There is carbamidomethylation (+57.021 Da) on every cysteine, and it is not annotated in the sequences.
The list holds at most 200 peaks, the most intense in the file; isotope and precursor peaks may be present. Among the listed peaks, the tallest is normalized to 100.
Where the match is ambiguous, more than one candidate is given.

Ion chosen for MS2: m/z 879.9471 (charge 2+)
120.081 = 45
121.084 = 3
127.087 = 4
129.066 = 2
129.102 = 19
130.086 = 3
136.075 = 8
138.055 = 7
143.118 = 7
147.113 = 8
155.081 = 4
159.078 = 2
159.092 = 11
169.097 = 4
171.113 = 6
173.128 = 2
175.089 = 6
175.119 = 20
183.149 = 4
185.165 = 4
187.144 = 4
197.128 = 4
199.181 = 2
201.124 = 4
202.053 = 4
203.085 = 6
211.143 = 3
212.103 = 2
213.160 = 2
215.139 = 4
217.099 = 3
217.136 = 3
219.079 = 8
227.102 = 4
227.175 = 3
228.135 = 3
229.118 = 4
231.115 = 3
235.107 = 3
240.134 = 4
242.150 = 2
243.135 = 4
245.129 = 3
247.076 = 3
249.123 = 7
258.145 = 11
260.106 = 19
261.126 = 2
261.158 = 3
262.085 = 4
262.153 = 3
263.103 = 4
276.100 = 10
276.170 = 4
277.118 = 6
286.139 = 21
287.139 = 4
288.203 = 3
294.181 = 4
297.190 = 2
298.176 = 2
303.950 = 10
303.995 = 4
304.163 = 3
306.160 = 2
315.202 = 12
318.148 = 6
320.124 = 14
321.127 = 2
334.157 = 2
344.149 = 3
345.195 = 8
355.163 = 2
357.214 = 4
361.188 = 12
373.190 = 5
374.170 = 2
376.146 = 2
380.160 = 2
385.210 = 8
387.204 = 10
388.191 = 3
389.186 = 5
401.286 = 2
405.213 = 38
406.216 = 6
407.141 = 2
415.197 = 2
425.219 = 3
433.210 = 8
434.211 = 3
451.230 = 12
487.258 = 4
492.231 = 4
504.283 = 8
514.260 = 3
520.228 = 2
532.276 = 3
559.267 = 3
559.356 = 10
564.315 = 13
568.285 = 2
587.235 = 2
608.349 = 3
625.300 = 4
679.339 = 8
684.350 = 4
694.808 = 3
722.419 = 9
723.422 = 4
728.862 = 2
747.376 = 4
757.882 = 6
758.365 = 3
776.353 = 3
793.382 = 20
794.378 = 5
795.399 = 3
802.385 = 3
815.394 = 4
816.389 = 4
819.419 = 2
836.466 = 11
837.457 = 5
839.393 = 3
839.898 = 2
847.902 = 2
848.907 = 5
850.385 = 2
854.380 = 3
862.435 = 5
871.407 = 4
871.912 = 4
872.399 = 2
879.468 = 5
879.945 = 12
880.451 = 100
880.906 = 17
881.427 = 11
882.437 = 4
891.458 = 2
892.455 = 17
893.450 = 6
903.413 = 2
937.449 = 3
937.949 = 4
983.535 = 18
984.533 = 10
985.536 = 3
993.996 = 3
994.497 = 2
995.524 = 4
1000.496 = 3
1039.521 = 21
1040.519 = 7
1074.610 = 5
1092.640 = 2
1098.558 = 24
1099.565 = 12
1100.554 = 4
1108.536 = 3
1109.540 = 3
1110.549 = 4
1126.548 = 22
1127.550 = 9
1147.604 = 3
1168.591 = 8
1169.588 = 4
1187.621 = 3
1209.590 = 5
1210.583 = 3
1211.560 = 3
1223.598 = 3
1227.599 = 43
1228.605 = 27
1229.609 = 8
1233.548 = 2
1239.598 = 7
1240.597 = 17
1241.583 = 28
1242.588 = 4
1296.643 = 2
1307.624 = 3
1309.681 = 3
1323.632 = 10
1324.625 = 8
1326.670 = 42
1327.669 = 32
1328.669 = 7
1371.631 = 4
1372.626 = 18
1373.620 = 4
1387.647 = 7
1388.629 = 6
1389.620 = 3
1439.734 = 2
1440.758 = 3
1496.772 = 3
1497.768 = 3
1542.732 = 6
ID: FN(deam)GIVEDFNYGTLLR
P(correct): 0.90
Close rivals: none close
Chemical formula: C81H119N19O25
Monoisotopic mass: 1757.8625 Da
Bond coverage: 12 of 14
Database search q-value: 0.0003
Source protein: Protein PBDC1 (PBDC1, Q9BVG4)
Measured neutral mass: 1757.880 Da
Order not shown by the fragments: F1-N2, G11-T12
Explained peaks:
175.119 y1 +R
288.203 y2 +L
401.286 y3 +L
559.356 y5 +GT
722.419 y6 +Y
836.466 y7 +N
983.535 y8 +F
1098.558 y9 +D
1227.599 y10 +E
1326.670 y11 +V
1496.772 y13 +GI
263.103 b2 +FN(deam)
320.124 b3 +G
433.210 b4 +I
532.276 b5 +V
776.353 b7 +ED
1209.590 y10-H2O
415.197 b4-H2O
235.107 a2
405.213 a4
504.283 a5
286.139 N(deam)GI internal
385.210 N(deam)GIV internal
120.081 imm. F
136.075 imm. Y
121.084 imm. F iso1
287.139 N(deam)GI internal iso1
321.127 b3 iso1
406.216 a4 iso1
434.211 b4 iso1
723.422 y6 iso1
984.533 y8 iso1
985.536 y8 iso2
1099.565 y9 iso1
1210.583 y10-H2O iso1
1228.605 y10 iso1
1229.609 y10 iso2
1327.669 y11 iso1
1328.669 y11 iso2
1497.768 y13 iso1

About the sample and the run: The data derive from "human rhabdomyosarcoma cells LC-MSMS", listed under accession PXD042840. Species: Homo sapiens. Conditions of this sample: strain: RD cell line; EV-A71 strain H; material: cells; medium: DMEM with 2% FBS; treatment: EV-A71 infection + Pien Tze Huang; dose: 20 µg/mL Pien Tze Huang; MOI 0.01; time: 24 h. The protease used was trypsin. Recorded with HCD fragmentation (instrument: Q Exactive HF).